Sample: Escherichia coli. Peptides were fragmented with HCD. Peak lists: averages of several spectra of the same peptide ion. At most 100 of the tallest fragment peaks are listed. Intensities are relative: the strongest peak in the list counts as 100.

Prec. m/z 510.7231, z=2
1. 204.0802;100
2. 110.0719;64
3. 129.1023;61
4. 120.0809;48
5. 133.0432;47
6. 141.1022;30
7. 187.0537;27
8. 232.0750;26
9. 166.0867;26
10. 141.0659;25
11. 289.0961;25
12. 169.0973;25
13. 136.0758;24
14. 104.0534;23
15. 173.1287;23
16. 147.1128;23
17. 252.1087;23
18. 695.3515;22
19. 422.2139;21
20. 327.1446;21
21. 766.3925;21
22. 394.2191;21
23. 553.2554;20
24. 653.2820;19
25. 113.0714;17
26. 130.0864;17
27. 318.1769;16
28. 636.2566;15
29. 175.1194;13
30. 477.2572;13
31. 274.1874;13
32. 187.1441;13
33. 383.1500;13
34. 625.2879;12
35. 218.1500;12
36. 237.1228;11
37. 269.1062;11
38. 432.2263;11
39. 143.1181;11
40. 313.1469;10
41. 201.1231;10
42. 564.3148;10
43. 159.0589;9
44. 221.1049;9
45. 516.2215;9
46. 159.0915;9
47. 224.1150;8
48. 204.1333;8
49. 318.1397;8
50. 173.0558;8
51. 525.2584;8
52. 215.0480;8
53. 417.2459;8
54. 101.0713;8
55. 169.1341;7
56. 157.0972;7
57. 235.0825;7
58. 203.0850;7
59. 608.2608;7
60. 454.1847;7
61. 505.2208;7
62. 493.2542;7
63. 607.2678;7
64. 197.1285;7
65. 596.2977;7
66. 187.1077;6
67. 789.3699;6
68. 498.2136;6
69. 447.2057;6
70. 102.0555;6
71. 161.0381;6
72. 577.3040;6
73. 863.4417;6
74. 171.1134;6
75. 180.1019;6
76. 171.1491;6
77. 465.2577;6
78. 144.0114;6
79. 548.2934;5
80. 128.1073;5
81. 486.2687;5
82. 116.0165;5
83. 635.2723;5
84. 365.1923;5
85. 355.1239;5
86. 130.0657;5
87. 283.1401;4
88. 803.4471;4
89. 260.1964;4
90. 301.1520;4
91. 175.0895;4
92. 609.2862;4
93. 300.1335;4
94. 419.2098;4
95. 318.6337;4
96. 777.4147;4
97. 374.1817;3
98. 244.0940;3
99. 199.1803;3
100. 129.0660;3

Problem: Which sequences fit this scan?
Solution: C[Carbamidomethyl]AGINHMAF
Match probability: 0.99

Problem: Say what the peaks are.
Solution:
immonium M	104.0534
immonium H	110.0719
immonium F	120.0809
a1	133.0432
y1	166.0867
a2	204.0802
b2	232.0750
y2	237.1228
b3	289.0961
b6-H2O 2+	318.1397
b6-NH3 2+	318.6337
b6 2+	327.1446
int INH	365.1923
int NHM	383.1500
int GINH	422.2139
int NHMA	454.1847
b5-H2O	498.2136
y4	505.2208
b5	516.2215
a6	625.2879
b6-H2O	635.2723
b6-NH3	636.2566
b6	653.2820
y7	789.3699